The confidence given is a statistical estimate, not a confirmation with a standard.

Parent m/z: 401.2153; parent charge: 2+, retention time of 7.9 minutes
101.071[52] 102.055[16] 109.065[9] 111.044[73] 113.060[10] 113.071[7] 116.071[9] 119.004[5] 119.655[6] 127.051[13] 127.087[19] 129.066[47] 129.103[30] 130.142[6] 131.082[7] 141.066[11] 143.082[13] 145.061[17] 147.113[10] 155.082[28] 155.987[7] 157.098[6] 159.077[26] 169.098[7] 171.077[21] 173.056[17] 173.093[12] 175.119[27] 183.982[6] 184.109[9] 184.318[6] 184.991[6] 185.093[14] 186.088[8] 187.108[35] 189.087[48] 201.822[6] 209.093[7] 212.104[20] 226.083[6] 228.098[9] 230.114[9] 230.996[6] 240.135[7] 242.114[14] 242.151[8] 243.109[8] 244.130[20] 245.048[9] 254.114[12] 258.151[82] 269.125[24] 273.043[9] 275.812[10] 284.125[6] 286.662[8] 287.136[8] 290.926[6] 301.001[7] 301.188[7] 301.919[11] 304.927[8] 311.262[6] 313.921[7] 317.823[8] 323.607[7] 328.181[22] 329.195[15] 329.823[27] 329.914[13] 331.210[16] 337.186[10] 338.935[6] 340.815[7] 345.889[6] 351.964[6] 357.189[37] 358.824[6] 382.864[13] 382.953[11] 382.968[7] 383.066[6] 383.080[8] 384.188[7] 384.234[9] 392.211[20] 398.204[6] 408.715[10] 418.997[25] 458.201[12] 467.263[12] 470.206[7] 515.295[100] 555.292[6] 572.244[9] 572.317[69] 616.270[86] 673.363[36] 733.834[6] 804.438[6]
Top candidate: GATGP[Oxidation]AGVR
Match confidence: 55%
Lower-ranked matches: nothing close
Identified fragments: 101.07 (a2); 129.07 (b2); 175.12 (y1); 212.10 (b3-H2O); 230.11 (b3); 242.11 (GP[Oxidation]A internal); 258.15 (y5++); 269.13 (b4-H2O); 286.66 (y6++); 287.14 (b4); 328.18 (y7-H2O++); 331.21 (y3); 337.19 (y7++); 384.23 (y4-H2O); 392.21 (parent-H2O++); 515.30 (y5); 555.29 (y6-NH3); 572.32 (y6); 673.36 (y7)

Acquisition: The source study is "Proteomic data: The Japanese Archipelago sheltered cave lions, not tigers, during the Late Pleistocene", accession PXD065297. The sample: organism: Panthera tigris; material: bone; setting: modern museum specimen; extract: ammonium bicarbonate extraction, trypsin digestion. Digestion enzyme: trypsin. Tandem mass spectra were obtained on Orbitrap Exploris 480 by means of HCD fragmentation.